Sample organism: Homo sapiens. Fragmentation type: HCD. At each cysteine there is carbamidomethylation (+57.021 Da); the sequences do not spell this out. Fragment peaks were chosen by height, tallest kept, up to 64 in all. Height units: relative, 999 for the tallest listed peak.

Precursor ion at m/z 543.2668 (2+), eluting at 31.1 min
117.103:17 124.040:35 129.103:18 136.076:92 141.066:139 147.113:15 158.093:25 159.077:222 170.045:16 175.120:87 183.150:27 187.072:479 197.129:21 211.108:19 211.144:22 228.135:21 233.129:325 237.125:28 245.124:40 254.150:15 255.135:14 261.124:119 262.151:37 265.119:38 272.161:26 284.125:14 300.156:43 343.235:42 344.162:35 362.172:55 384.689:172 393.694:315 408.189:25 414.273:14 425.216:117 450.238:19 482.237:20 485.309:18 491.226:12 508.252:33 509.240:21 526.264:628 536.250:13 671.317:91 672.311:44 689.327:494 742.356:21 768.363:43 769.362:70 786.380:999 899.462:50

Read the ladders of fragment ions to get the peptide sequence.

Given a precursor m/z of 543.2668 and a charge of 2+, the neutral mass equals 1084.519 Da.

Take water plus a proton (19.018) as the start and read the y series from the C-terminus:
y1 175.120: +156.102 = R
y2 262.151: +87.031 = S
y3 425.216: +163.065 = Y
y4 526.264: +101.048 = T
y5 689.327: +163.063 = Y
y6 786.380: +97.053 = P
y7 899.462: +113.082 = L/I
Spacing between the final y ion and MH+: 186.06 = perhaps W, or A + D, or E + G (order unknown)

Take a proton (1.007) as the start and read the b series from the N-terminus:
b? 187.072: +186.065 = perhaps W, or A + D, or E + G (order unknown)
b? 300.156: +113.084 = L/I

The steps fix <186.065>LPYTYSR, where a mass stands for residues that they leave open. Each L may be isoleucine.

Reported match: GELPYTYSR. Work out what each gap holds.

186.065 Da is GE, whose residues add up to 186.064.
The peptide's calculated mass is 1084.519 Da.

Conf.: very high, 99%
Identified fragments: imm Y 136.076, y(1)-NH3 158.093, a(2) 159.077, y(1) 175.120, internal LP-CO 183.150, b(2) 187.072, internal LP 211.144, internal PY-CO 233.129, internal YT-CO 237.125, y(2)-NH3 245.124, internal PY 261.124, y(2) 262.151, internal YT 265.119, a(3) 272.161, b(3) 300.156, internal PYT-H2O 344.162, internal PYT 362.172, y(6)-H2O(2+) 384.689, y(6)(2+) 393.694, y(3)-NH3 408.189, y(3) 425.216, y(7)(2+) 450.238, y(4)-H2O 508.252, y(4)-NH3 509.240, y(4) 526.264, y(5)-H2O 671.317, y(5) 689.327, y(6)-H2O 768.363, y(6) 786.380, y(7) 899.462